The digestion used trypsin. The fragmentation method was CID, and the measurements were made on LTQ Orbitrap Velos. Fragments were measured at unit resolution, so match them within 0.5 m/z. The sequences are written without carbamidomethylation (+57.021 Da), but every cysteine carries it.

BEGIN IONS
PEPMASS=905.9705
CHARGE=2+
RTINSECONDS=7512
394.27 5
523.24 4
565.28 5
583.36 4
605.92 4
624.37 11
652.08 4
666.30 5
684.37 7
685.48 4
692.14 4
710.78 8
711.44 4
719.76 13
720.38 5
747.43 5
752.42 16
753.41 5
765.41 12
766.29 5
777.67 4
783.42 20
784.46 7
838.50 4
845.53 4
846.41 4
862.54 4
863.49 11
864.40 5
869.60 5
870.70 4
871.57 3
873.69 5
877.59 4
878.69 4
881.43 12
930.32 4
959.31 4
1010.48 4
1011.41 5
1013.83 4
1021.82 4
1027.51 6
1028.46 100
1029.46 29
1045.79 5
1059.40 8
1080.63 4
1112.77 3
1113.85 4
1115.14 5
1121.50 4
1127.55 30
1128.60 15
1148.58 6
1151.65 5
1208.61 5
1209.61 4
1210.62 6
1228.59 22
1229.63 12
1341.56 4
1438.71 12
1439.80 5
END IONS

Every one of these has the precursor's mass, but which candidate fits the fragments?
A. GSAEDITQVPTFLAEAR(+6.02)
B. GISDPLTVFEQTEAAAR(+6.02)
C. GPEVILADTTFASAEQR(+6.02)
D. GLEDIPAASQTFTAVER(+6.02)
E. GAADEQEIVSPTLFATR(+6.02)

Final answer: B, GISDPLTVFEQTEAAAR(+6.02). A count of matched b and y ions gives 2 for A, 18 for B, 1 for C, 3 for D and 2 for E.

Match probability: 99%
Ion assignments: 394.27 (y4) | 523.24 (y5) | 565.28 (b6-H2O) | 583.36 (b6) | 624.37 (y6) | 666.30 (b7-H2O) | 684.37 (b7) | 685.48 (b7 isotope) | 710.78 (y13-H2O 2+) | 719.76 (y13 2+) | 752.42 (y7) | 753.41 (y7 isotope) | 765.41 (b8-H2O) | 766.29 (b8-H2O isotope) | 783.42 (b8) | 784.46 (b8 isotope) | 863.49 (y8-H2O) | 877.59 (y16 2+) | 881.43 (y8) | 1010.48 (y9-H2O) | 1011.41 (y9-NH3) | 1028.46 (y9) | 1029.46 (y9 isotope) | 1059.40 (b10) | 1127.55 (y10) | 1128.60 (y10 isotope) | 1210.62 (y11-H2O) | 1228.59 (y11) | 1229.63 (y11 isotope) | 1438.71 (y13) | 1439.80 (y13 isotope)